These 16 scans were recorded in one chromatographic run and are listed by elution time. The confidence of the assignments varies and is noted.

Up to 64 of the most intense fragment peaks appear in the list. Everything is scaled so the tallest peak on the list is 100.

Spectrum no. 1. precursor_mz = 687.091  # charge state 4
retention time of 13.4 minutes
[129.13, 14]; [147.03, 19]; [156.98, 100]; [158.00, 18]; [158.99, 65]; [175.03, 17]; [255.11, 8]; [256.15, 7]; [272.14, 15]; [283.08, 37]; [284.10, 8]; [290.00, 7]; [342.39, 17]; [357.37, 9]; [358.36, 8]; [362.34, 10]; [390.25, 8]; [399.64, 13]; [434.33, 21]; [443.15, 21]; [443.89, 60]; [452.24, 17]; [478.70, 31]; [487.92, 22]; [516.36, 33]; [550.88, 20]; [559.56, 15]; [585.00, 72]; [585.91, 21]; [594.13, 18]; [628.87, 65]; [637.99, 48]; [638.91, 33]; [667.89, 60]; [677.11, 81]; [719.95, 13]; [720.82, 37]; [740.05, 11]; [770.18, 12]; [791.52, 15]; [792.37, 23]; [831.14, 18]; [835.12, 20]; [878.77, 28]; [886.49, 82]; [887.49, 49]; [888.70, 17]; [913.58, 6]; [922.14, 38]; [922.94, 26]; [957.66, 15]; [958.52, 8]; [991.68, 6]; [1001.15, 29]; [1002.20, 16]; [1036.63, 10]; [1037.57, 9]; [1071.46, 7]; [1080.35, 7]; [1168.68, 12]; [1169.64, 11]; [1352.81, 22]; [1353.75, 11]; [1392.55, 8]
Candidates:
1. GAHAHSGPTSAGSSSVPSPGQPGSPSVSKK as its M+2 isotope (prob. 0.90)
Share of listed intensity explained: 37%
Fragment matches:
147.03: y_1
362.34: y_3
886.49: y_9
443.89: y_9++
1071.46: y_11
1168.68: y_12
585.00: y_12++
1352.81: y_14
770.18: y_16++
452.24: b_10++
487.92: b_11++
516.36: b_12++
637.99: b_15-H2O++
129.13: b_2 or y_1-H2O
677.11: y_22+++ or y_14++
887.49: y_9 isotope
1169.64: y_12 isotope
1353.75: y_14 isotope

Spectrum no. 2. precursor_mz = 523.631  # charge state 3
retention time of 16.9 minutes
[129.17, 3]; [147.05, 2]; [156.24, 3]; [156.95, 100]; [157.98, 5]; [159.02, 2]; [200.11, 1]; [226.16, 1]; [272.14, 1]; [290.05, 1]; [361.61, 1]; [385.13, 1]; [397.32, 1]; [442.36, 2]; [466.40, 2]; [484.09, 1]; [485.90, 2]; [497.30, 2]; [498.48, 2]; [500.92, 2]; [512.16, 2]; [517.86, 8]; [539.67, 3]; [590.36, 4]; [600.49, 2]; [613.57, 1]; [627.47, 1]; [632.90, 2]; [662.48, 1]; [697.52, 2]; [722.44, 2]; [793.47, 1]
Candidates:
1. SSDVTSVVAPKPKPR as its M+1 isotope (prob. 0.99)
Share of listed intensity explained: 67%
Fragment matches:
722.44: y_6
539.67: y_10++
590.36: y_11++
147.05: a_2
156.95: b_2-H2O or y_1-H2O

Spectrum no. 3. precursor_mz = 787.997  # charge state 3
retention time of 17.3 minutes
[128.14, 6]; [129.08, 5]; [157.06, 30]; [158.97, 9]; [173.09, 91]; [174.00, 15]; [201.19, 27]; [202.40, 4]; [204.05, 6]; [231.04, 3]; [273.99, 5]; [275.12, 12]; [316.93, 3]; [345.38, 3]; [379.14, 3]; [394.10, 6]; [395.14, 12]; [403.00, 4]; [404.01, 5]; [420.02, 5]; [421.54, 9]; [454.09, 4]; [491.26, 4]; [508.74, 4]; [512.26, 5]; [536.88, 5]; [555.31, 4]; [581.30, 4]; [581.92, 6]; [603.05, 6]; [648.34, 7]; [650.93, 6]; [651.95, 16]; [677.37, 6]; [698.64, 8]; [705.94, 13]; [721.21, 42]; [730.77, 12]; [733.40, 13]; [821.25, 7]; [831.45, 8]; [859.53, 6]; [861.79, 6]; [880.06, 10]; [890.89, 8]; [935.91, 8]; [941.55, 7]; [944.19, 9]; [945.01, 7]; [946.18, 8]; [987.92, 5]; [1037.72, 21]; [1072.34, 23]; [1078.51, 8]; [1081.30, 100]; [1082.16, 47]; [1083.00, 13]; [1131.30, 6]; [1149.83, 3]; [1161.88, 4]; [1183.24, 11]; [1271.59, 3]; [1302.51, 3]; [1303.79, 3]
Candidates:
1. TVSGEESHCESHDLETESEQK as its M+1 isotope (prob. 0.99)
Share of listed intensity explained: 48%
Fragment matches:
275.12: y_2
491.26: y_4
721.21: y_6
1078.51: y_9
1302.51: y_11
651.95: y_11++
880.06: y_15++
944.19: y_16++
1037.72: y_18++
1081.30: y_19++
201.19: b_2
173.09: a_2
1072.34: y_19-NH3++ or y_19-H2O++

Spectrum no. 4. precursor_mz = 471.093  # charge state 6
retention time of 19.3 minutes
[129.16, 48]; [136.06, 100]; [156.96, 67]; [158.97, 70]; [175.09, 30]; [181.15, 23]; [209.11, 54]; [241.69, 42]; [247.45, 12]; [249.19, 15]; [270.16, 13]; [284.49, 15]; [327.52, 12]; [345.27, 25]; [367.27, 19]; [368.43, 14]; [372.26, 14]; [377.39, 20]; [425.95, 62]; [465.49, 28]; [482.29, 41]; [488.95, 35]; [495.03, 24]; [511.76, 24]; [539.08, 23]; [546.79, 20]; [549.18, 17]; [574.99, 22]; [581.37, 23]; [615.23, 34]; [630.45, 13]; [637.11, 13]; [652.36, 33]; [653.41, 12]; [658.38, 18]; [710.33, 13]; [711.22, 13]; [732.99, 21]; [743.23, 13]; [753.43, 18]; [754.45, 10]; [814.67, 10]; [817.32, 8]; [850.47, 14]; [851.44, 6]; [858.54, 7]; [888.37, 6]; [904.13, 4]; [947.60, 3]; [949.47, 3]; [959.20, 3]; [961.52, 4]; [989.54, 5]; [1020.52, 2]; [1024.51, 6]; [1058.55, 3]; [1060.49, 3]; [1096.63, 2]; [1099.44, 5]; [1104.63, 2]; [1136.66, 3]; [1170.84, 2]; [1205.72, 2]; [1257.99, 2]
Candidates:
1. AHSAQIAKPIRPGHYPASSPTAVHAVR as its M+2 isotope (prob. 0.99)
Share of listed intensity explained: 50%
Fragment matches:
175.09: y_1
345.27: y_3
482.29: y_4
241.69: y_4++
581.37: y_5
652.36: y_6
753.43: y_7
377.39: y_7++
850.47: y_8
425.95: y_8++
1024.51: y_10
209.11: b_2
367.27: b_4
732.99: b_14++
488.95: b_14+++
814.67: b_15++
949.47: y_18-H2O++
181.15: a_2
989.54: a_10
136.06: Imm-Y
653.41: y_6 isotope
754.45: y_7 isotope
851.44: y_8 isotope

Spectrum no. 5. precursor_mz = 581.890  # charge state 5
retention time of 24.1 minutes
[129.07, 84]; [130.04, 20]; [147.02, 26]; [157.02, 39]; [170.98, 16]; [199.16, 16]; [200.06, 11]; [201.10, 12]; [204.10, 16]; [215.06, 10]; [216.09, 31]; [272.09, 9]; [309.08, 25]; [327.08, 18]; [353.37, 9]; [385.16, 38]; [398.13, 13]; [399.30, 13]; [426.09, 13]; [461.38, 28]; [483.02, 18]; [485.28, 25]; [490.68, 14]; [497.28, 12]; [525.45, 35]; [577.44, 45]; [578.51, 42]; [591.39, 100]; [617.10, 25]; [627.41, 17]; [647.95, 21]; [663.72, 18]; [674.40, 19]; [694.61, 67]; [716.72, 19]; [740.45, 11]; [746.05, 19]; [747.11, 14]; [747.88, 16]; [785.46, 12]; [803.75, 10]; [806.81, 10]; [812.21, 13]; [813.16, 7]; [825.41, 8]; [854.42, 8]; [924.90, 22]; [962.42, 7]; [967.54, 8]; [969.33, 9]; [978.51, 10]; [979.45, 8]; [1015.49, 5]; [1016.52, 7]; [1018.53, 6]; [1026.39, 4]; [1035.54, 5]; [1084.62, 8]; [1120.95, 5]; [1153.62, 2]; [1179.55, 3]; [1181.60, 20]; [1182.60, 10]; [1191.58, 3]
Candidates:
1. QSQAQSKPTTPEKAELPN(+0.98)GDHAQSGLGK (prob. 0.98)
Share of listed intensity explained: 43%
Fragment matches:
147.02: y_1
204.10: y_2
461.38: y_5
485.28: y_10++
1084.62: y_11
1181.60: y_12
591.39: y_12++
647.95: y_13++
747.88: y_15++
812.21: y_16++
924.90: y_18++
617.10: y_18+++
1026.39: y_20++
216.09: b_2
806.81: b_15++
129.07: y_1-H2O
327.08: b_3-NH3
398.13: b_4-NH3
740.45: b_7-H2O
969.33: y_10 or b_18++
1182.60: y_12 isotope

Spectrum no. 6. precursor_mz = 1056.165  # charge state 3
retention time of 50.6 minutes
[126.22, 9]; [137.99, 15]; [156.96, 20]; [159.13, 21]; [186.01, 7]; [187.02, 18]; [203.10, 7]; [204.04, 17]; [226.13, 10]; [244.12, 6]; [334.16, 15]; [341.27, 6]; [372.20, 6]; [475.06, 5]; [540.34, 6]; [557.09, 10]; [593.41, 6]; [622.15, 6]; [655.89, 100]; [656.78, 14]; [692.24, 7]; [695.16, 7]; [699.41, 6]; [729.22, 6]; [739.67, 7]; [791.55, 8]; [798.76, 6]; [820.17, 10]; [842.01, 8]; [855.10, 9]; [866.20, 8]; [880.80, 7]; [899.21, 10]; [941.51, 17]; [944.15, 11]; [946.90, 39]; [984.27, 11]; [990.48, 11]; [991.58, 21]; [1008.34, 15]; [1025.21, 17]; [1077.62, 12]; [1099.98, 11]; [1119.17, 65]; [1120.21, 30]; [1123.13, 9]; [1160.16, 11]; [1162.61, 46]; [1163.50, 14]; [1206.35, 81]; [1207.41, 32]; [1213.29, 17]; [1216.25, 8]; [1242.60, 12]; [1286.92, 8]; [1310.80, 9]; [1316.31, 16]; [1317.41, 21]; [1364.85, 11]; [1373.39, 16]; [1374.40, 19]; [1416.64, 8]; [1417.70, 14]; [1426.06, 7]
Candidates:
1. SVFSNGYSSPGMRPDVSSPPSSSSTATGPPPK as its M+1 isotope (prob. 0.95)
Share of listed intensity explained: 46%
Fragment matches:
244.12: y_2
341.27: y_3
1310.80: y_14
655.89: y_14++
699.41: y_15++
695.16: y_21+++
1119.17: y_23++
1162.61: y_24++
1206.35: y_25++
1316.31: y_27++
1373.39: y_28++
1416.64: y_29++
187.02: b_2
334.16: b_3
1025.21: b_20++
1364.85: b_28++
226.13: y_2-H2O
1008.34: b_10-H2O
159.13: a_2

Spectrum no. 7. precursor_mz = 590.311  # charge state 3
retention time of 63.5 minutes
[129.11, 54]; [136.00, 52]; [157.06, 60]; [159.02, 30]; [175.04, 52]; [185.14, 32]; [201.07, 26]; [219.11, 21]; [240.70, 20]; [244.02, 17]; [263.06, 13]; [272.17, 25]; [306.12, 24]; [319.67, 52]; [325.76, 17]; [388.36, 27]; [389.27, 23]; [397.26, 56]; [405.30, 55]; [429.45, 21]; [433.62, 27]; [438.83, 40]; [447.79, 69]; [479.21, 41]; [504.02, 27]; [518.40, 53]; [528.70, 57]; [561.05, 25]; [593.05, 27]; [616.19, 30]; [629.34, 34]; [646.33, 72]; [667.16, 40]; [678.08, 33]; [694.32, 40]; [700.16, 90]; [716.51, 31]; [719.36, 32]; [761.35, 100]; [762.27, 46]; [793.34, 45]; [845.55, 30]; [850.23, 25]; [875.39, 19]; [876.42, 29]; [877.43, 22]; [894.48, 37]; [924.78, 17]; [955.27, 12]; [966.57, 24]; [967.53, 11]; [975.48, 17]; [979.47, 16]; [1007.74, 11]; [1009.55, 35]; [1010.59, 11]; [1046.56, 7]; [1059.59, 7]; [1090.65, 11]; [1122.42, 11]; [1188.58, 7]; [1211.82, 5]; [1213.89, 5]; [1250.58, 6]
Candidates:
1. ADHRVVDTIDQLVMR as its M+1 isotope (prob. 0.99)
Share of listed intensity explained: 41%
Fragment matches:
175.04: y_1
306.12: y_2
405.30: y_3
518.40: y_4
646.33: y_5
761.35: y_6
975.48: y_8
1090.65: y_9
240.70: b_4++
793.34: b_7
397.26: b_7++
894.48: b_8
447.79: b_8++
1122.42: b_10
1250.58: b_11
157.06: y_1-H2O
876.42: b_8-H2O
438.83: b_8-H2O++
159.02: a_2
762.27: y_6 isotope

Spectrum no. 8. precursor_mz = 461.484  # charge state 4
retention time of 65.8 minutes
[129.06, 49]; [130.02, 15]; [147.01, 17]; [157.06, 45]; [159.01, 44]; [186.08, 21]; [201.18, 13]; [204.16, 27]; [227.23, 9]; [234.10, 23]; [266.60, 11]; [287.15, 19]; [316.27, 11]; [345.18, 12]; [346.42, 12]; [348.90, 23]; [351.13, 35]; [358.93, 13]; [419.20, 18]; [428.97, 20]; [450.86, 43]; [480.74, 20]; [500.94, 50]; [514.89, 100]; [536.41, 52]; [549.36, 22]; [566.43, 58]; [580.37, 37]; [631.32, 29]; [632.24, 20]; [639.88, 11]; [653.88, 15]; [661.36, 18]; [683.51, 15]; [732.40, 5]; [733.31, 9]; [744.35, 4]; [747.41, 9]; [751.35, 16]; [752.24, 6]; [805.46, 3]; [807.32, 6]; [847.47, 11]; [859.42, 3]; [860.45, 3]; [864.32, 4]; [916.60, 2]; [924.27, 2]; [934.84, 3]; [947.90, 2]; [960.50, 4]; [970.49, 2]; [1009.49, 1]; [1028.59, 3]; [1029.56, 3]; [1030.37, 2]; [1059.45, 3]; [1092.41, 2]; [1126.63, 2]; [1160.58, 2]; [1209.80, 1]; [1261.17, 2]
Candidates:
1. FRDPDLRQMFGQFGK as its M+1 isotope (prob. 0.99)
Share of listed intensity explained: 48%
Fragment matches:
147.01: y_1
204.16: y_2
351.13: y_3
536.41: y_5
683.51: y_6
419.20: b_3
631.32: b_5
316.27: b_5++
744.35: b_6
450.86: b_7++
1028.59: b_8
514.89: b_8++
580.37: b_9++
653.88: b_10++
129.06: y_1-H2O
186.08: y_2-H2O
287.15: b_2-NH3

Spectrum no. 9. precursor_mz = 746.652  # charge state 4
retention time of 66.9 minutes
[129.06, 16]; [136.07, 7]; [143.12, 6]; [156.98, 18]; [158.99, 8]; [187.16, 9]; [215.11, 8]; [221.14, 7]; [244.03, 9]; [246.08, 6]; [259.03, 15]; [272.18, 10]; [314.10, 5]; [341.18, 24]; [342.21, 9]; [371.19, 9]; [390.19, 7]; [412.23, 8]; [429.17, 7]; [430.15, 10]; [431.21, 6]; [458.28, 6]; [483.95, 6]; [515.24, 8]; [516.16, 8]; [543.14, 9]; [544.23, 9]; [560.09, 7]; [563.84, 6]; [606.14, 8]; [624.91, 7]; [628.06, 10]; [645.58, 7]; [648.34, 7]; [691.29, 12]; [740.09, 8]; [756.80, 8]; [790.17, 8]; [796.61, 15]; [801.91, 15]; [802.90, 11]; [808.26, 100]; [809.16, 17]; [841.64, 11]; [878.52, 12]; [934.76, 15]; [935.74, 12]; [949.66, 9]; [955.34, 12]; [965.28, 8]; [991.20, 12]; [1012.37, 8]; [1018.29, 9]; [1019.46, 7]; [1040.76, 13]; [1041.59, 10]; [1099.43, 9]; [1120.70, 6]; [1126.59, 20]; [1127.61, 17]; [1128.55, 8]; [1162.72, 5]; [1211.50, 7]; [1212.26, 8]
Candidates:
1. SGNMGIPGTMNQISPLKKPFSGNVIAPPK as its M+3 isotope (prob. 0.98)
Share of listed intensity explained: 42%
Fragment matches:
244.03: y_2
341.18: y_3
412.23: y_4
515.24: y_10++
1126.59: y_11
563.84: y_11++
628.06: y_12++
1018.29: y_19++
1162.72: y_22++
1211.50: y_23++
808.26: y_23+++
965.28: y_28+++
259.03: b_3
390.19: b_4
560.09: b_6
129.06: y_1-H2O
429.17: b_5-H2O
430.15: b_5-NH3
543.14: b_6-NH3
1127.61: y_11 isotope

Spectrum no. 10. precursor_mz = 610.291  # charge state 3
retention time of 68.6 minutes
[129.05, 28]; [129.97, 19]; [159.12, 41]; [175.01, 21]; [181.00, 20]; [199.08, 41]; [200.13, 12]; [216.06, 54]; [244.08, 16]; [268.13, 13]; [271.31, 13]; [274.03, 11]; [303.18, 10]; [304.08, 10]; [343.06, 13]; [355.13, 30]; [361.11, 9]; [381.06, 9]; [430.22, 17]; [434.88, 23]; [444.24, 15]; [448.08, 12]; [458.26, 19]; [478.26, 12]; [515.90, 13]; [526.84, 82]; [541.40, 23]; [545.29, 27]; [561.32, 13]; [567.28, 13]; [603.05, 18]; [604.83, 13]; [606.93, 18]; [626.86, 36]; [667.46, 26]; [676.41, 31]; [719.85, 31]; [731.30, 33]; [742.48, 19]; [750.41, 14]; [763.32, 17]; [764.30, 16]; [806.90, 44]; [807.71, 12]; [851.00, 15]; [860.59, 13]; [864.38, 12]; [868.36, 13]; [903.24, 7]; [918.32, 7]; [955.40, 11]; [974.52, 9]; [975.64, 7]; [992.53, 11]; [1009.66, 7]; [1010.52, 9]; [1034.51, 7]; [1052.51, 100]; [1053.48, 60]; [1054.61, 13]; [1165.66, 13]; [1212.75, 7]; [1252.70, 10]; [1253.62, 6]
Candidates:
1. SQSSWSLPSHWSPWR as its M+1 isotope (prob. 0.99)
Share of listed intensity explained: 55%
Fragment matches:
175.01: y_1
361.11: y_2
458.26: y_3
545.29: y_4
731.30: y_5
868.36: y_6
434.88: y_6++
955.40: y_7
478.26: y_7++
1052.51: y_8
526.84: y_8++
1165.66: y_9
1252.70: y_10
626.86: y_10++
719.85: y_11++
763.32: y_12++
806.90: y_13++
216.06: b_2
303.18: b_3
1034.51: y_8-H2O
199.08: b_2-NH3
159.12: Imm-W
1053.48: y_8 isotope
1253.62: y_10 isotope

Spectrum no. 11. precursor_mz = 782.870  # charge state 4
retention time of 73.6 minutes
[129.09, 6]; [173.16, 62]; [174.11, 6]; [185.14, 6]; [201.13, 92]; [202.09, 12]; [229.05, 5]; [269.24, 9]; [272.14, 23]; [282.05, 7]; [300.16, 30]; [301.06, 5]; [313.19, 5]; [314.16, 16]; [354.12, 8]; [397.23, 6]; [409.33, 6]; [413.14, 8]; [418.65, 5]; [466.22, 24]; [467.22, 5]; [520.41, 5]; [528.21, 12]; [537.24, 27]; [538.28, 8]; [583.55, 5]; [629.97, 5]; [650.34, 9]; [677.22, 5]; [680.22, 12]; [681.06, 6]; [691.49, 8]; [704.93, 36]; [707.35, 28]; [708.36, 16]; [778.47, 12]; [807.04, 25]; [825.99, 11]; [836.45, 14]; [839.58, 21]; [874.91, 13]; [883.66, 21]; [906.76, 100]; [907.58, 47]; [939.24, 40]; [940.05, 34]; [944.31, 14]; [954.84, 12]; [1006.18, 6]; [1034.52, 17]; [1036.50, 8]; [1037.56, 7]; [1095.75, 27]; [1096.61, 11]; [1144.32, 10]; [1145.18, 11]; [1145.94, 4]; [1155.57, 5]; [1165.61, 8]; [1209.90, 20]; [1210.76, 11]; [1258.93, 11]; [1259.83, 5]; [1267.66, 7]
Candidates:
1. SLLPSDPMPSKNIS(+79.97)LSSEEEAEGLAGHPR (prob. 0.45)
2. SLLPSDPMPSKNISLS(+79.97)SEEEAEGLAGHPR (prob. 0.40)
3. SLLPSDPMPSKNISLSS(+79.97)EEEAEGLAGHPR (prob. 0.10)
Fragment matches for the leading candidate:
272.14: y_2
409.33: y_3
466.22: y_4
537.24: y_5
269.24: y_5++
650.34: y_6
707.35: y_7
354.12: y_7++
836.45: y_8
418.65: y_8++
1036.50: y_10
1165.61: y_11
528.21: y_15+++
1144.32: y_21++
1258.93: y_23++
839.58: y_23+++
906.76: y_25+++
939.24: y_26+++
201.13: b_2
314.16: b_3
1267.66: b_12
173.16: a_2
807.04: y_22+++ or y_23-H3PO4+++
874.91: y_16++ or b_16++
1095.75: y_21-H3PO4++ or y_20++
1209.90: y_22++ or y_23-H3PO4++
778.47: precursor-H2O++++
467.22: y_4 isotope
538.28: y_5 isotope
708.36: y_7 isotope

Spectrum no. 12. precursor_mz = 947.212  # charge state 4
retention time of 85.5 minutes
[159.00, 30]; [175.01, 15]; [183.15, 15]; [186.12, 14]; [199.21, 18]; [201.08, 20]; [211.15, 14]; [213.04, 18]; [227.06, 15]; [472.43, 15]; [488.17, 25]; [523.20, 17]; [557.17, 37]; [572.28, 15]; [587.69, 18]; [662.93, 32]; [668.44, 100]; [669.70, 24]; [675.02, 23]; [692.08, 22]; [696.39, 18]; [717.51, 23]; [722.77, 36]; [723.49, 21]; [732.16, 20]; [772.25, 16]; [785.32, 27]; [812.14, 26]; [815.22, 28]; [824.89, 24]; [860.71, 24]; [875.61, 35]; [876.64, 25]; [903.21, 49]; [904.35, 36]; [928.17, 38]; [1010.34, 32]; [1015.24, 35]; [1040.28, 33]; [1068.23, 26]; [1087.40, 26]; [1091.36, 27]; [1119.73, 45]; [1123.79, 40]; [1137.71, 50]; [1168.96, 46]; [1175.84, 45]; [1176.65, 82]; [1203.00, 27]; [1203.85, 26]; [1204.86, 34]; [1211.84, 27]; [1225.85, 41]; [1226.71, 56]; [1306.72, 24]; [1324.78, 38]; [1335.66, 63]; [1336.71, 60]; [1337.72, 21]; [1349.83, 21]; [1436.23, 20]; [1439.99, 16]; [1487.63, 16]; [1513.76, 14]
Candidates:
1. VNKEDTSPKLPPLNSETGGNSANVPDLMDEFIAER as its M+1 isotope (prob. 0.35)
2. VN(+0.98)KEDTSPKLPPLNSETGGNSANVPDLMDEFIAER (prob. 0.30)
3. VNKEDTSPKLPPLNSETGGN(+0.98)SANVPDLMDEFIAER (prob. 0.15)
4. VNKEDTSPKLPPLN(+0.98)SETGGNSANVPDLMDEFIAER (prob. 0.10)
5. something else (prob. 0.10)
Fragment matches for the leading candidate:
175.01: y_1
488.17: y_4
1010.34: y_8
1123.79: y_9
1335.66: y_11
668.44: y_11++
557.17: b_10++
1306.72: b_12
875.61: b_16++
1040.28: b_20++
722.77: b_21+++
1225.85: b_24++
1137.71: b_32+++
186.12: a_2
1336.71: y_11 isotope

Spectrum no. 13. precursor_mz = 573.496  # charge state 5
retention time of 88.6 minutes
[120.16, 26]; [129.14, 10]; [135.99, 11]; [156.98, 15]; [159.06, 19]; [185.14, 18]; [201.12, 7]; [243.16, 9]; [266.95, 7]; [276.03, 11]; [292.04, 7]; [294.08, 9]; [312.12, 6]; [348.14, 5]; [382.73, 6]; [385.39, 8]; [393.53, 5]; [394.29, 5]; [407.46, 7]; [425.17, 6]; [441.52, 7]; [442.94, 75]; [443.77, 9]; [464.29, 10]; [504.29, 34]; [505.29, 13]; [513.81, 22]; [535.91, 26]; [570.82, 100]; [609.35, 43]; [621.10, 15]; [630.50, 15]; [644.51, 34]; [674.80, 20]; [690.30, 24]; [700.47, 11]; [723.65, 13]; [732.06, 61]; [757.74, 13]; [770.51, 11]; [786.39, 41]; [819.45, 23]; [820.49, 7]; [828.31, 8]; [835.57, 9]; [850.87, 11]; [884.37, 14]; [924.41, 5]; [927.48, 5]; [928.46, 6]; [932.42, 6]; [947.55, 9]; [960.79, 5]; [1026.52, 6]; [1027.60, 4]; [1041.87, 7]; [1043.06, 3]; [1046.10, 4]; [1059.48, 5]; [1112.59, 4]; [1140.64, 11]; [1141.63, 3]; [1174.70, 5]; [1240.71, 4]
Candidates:
1. YQHNRDLVNFINMFADTRLELPR as its M+1 isotope (prob. 0.99)
Share of listed intensity explained: 59%
Fragment matches:
385.39: y_3
884.37: y_7
442.94: y_7++
535.91: y_9++
674.80: y_11++
732.06: y_12++
292.04: b_2
927.48: b_7
464.29: b_7++
1026.52: b_8
513.81: b_8++
1140.64: b_9
570.82: b_9++
644.51: b_10++
757.74: b_12++
932.42: b_15++
156.98: y_1-H2O
786.39: a_6
1112.59: a_9
609.35: y_10++ or y_5-H2O
120.16: Imm-F
135.99: Imm-Y
1027.60: b_8 isotope
1141.63: b_9 isotope

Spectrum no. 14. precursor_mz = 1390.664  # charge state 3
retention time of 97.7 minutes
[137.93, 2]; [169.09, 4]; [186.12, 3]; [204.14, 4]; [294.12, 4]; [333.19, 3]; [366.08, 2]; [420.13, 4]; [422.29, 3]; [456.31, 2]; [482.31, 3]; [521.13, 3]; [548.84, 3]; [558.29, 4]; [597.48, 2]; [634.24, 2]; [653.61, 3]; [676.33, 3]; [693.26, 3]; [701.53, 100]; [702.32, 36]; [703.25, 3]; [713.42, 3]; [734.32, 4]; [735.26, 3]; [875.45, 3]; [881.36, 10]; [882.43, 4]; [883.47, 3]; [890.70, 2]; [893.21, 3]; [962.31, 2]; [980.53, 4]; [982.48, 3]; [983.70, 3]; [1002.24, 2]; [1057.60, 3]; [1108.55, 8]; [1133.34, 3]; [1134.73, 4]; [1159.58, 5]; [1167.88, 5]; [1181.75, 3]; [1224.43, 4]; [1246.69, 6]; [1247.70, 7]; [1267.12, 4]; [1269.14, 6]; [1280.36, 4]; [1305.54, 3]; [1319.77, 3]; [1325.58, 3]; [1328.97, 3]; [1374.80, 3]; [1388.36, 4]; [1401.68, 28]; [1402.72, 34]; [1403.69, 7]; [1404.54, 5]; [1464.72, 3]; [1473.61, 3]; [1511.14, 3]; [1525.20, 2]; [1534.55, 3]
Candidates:
1. VRILDDYEEISAGDEGEFQQSNNGVPPVQVFWQSTGR as its M+3 isotope (prob. 0.85)
2. something else (prob. 0.15)
Share of listed intensity explained: 43%
Fragment matches:
333.19: y_3
420.13: y_4
734.32: y_6
881.36: y_7
980.53: y_8
1108.55: y_9
1401.68: y_12
701.53: y_12++
482.31: b_4
597.48: b_5
875.45: b_7
1246.69: b_10
882.43: y_7 isotope

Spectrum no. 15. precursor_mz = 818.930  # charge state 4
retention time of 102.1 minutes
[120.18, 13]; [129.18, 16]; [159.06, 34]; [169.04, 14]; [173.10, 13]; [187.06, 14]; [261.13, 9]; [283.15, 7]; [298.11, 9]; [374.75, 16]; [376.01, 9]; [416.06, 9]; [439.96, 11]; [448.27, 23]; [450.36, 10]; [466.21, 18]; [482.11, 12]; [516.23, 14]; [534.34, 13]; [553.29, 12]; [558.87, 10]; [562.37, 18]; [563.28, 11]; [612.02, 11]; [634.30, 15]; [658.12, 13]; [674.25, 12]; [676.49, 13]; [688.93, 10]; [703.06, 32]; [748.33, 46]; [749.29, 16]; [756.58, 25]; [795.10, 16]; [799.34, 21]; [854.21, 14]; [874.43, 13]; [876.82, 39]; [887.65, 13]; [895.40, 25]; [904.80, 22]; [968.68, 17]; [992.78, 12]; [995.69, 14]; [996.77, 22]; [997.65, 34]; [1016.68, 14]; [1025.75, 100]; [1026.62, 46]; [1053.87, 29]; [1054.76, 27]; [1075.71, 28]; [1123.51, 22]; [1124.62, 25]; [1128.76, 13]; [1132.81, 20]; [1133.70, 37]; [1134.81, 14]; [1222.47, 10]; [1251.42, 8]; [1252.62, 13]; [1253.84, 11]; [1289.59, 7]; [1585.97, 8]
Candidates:
1. LHGGTPANFLDVGGGATVQQVTEAFKLITSDK as its M+1 isotope (prob. 0.98)
Share of listed intensity explained: 41%
Fragment matches:
450.36: y_4
1252.62: y_11
854.21: y_15++
904.80: y_16++
968.68: y_18++
1025.75: y_20++
1132.81: y_22++
1053.87: y_31+++
466.21: b_5
634.30: b_7
748.33: b_8
374.75: b_8++
895.40: b_9
1123.51: b_11
562.37: b_11++
1222.47: b_12
612.02: b_12++
1016.68: y_20-H2O++
1289.59: b_26-H2O++
448.27: b_9++ or b_5-H2O
676.49: y_6 or y_12++
120.18: Imm-F
749.29: b_8 isotope

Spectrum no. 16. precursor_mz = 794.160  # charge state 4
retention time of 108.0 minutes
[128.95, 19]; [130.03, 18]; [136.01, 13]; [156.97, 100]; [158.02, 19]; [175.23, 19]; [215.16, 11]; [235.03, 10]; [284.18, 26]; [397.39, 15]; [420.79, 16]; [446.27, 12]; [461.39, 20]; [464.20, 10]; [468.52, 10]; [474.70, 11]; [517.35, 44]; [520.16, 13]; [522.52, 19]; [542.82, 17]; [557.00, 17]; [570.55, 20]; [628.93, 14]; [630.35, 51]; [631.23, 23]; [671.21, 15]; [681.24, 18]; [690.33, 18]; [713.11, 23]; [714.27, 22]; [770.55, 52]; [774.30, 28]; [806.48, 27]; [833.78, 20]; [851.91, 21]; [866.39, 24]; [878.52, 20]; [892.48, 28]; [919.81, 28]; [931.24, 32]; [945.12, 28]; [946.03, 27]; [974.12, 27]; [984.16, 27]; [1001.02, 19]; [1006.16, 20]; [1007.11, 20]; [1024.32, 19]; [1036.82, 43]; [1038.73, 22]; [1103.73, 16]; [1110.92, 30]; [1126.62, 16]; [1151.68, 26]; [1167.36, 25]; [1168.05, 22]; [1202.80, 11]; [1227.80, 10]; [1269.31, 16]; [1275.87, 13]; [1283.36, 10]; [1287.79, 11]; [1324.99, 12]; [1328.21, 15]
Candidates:
1. GILLQAN(+0.98)SDKDMHDWLYAFNPLLAGTIR (prob. 0.50)
2. GILLQANSDKDMHDWLYAFNPLLAGTIR as its M+1 isotope (prob. 0.30)
3. GILLQ(+0.98)ANSDKDMHDWLYAFNPLLAGTIR (prob. 0.10)
Fragment matches for the leading candidate:
175.23: y_1
446.27: y_4
517.35: y_5
630.35: y_6
420.79: y_8++
1324.99: y_23++
284.18: b_3
397.39: b_4
1287.79: b_12
713.11: b_13++
770.55: b_14++
919.81: b_16++
1036.82: b_18++
1110.92: b_19++
156.97: y_1-H2O
136.01: Imm-Y
631.23: y_6 isotope

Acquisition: This one is from Mus musculus. The study seeks binding partners of the synaptic protein CTNND2 (delta-catenin) in developing synapses. Synaptic membrane fractions from postnatal day 15 mouse brains were immunoprecipitated with an anti-CTNND2 antibody or control rabbit IgG, and the bound proteins were identified by LC-MS/MS. Recorded for this sample: strain: Swiss; material: brain synaptic membrane fraction; time: postnatal day 15. For digestion, trypsin was used. Acquisition: HCD on Orbitrap Fusion. Low-resolution MS/MS; allow 0.5 m/z on fragment masses.